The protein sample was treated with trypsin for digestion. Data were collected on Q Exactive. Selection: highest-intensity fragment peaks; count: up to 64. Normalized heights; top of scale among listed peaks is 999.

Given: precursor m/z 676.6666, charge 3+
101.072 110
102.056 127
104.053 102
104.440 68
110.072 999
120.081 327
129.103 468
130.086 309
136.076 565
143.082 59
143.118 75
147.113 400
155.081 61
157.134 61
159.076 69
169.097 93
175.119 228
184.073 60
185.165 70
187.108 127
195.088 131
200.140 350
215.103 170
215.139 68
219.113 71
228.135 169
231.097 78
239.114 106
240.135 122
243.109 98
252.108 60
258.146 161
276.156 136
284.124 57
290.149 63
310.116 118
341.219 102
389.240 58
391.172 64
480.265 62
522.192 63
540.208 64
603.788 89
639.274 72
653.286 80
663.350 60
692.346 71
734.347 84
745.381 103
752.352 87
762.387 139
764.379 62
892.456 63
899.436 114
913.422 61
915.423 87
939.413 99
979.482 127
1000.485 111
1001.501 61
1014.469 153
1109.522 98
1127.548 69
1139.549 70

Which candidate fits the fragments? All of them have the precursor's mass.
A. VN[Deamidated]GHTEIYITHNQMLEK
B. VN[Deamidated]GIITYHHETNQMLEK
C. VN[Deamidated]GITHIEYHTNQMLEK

A, that is, VN[Deamidated]GHTEIYITHNQMLEK. Matched ions (b and y): 10 for A, 5 for B and 6 for C.

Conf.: 95%
What each peak is:
147.11: y1 +K
276.16: y2 +E
389.24: y3 +L
762.39: y6 +NQM
899.44: y7 +H
1000.49: y8 +T
215.10: b2 +VN[Deamidated]
639.27: b6
752.35: b7 +I
915.42: b8 +Y
129.10: y1-H2O
130.09: y1-NH3
258.15: y2-H2O
391.17: b4-H2O
734.35: b7-H2O
187.11: a2
195.09: internal-GH
215.14: internal-IT
231.10: internal-TE
239.11: internal-HT
243.11: internal-NQ
252.11: internal-HN
310.12: internal-N[Deamidated]GH
101.07: immonium Q
102.06: immonium E
104.05: immonium M
110.07: immonium H
136.08: immonium Y